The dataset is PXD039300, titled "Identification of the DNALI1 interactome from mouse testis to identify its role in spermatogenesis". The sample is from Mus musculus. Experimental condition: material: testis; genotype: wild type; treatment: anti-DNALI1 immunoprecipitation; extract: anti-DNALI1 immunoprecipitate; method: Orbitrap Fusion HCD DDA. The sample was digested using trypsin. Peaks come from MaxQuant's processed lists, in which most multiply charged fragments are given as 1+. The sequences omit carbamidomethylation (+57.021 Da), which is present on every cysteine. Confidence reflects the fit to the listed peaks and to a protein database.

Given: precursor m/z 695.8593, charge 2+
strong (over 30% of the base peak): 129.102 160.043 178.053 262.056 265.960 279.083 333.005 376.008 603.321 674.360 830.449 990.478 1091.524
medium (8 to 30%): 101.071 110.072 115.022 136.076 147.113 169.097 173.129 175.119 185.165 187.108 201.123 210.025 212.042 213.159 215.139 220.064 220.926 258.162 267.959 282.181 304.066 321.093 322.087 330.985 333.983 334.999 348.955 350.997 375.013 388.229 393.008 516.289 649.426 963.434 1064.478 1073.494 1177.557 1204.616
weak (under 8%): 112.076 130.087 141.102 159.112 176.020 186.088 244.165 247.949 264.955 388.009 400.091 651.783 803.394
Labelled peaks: 175.119 [y1+ +R] | 388.229 [y3+ +NV] | 516.289 [y4+ +Q] | 603.321 [y5+ +S] | 674.360 [y6+ +A] | 830.449 [y7+ +K[+27.9949]] | 990.478 [y8+ +C] | 1091.524 [y9+ +T] | 1204.616 [y10+ +I] | 187.108 [b2+ +VS] | 169.097 [b2-H2O+] | 282.181 [b3-H2O+] | 159.112 [a2+] | 101.071 [imm. Q]
Candidate: VSITCK[+27.9949]ASQNVR
Reliability: highly likely
Other candidates: none in contention
Modifications: formylation on K6 | Formula: C56H99N19O20S | Calculated monoisotopic mass: 1389.7034 Da | Error: +0.4 ppm | Matched intensity: 34% | Bond coverage: 9 of 11 | From protein: Immunoglobulin kappa variable 6-14 (Igkv6-14, A0A140T8P1) | Species: Mus musculus | Precursor neutral mass: 1389.704 Da